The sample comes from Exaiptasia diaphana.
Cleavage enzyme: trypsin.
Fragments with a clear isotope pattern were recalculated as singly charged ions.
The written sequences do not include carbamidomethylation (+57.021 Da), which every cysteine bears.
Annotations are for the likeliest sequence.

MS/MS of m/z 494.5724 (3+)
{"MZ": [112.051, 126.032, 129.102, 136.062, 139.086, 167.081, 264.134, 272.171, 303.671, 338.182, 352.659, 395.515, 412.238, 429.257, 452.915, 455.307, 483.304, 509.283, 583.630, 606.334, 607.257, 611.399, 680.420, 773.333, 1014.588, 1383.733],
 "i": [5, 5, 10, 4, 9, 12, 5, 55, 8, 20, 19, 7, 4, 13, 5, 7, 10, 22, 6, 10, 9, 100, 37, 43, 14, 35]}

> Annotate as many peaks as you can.
272.17 y2 +PR | 607.26 y5 +PAS[Phospho] | 352.66 y6 2+ +P | 483.30 b4 | 611.40 b5 +K | 509.28 y5-H3PO4 | 606.33 y6-H3PO4 | 303.67 y6-H3PO4 2+ | 773.33 y7-H3PO4 | 680.42 b6-H3PO4 | 455.31 a4

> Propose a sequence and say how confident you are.
#1 RINVKS[Phospho]PPAS[Phospho]PR (99%)

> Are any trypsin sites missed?
2, namely after R1 and K5.

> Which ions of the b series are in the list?
b4 and b5.

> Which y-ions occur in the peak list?
y2, y5 and y6.

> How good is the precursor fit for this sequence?
The error is +0.1 ppm, given a calculated m/z of 494.5724.